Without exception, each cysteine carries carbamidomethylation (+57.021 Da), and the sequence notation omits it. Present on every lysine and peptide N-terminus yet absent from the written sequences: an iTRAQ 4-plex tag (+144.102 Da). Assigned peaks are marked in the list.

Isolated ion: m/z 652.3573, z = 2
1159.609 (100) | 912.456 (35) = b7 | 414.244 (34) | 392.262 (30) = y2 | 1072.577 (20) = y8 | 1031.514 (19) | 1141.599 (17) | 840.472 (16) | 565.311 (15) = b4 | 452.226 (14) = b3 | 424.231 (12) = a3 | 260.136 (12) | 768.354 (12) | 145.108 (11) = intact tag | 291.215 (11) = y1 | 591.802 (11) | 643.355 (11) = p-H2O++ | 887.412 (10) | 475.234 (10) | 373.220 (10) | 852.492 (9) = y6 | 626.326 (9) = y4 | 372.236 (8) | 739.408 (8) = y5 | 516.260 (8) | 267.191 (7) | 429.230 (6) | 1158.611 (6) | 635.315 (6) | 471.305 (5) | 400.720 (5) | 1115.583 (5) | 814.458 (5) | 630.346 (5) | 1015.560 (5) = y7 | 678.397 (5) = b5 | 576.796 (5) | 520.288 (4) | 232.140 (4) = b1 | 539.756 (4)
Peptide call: SGYLLPDTK plus a sodium ion in place of a proton (+21.982 Da), site not determined (confidence 90%)
Protein: Endoplasmin (Hsp90b1, P08113) | Organism: Mus musculus

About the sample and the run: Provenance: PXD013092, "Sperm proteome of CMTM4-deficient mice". Organism(s): Mus musculus. Sample details: material: sperm; itraq mix: Cmtm4 knockout and wild type. The proteins underwent trypsin digestion. Instrument = Q Exactive.